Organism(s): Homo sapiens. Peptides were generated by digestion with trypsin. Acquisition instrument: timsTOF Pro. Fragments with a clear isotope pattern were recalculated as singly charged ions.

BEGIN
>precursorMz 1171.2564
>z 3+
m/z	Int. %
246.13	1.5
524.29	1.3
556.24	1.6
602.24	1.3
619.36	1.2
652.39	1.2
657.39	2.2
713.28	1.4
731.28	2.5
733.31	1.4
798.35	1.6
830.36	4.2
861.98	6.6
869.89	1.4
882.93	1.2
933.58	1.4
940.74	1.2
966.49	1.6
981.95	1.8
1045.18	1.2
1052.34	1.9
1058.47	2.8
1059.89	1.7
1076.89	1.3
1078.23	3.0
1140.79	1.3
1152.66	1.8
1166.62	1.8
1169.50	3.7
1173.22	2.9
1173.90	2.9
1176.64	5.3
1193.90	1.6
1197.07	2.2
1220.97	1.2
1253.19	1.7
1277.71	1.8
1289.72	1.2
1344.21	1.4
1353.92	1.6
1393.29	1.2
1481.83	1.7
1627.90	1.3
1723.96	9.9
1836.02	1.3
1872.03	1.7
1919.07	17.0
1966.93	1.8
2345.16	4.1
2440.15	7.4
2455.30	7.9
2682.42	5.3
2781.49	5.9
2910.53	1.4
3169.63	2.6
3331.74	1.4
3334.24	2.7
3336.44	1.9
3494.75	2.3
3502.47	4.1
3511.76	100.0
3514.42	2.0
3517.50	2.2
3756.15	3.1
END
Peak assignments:
657.39  y6
619.36  y12++
1481.83  y14 +PF
861.98  y17++ +PGS
1919.07  y19 +PV
2682.42  y26
2781.49  y27 +V
2910.53  y28 +E
602.24  b5
731.28  b6 +E
830.36  b7 +V
1058.47  b9 +EV
713.28  b6-H2O
3511.76  parent
Likeliest peptide: [+26.0157]-EEGPYEVEVTYDGVPVPGSPFPLEAVAPTKPSK - 0.35
Measured neutral mass: 3510.747 Da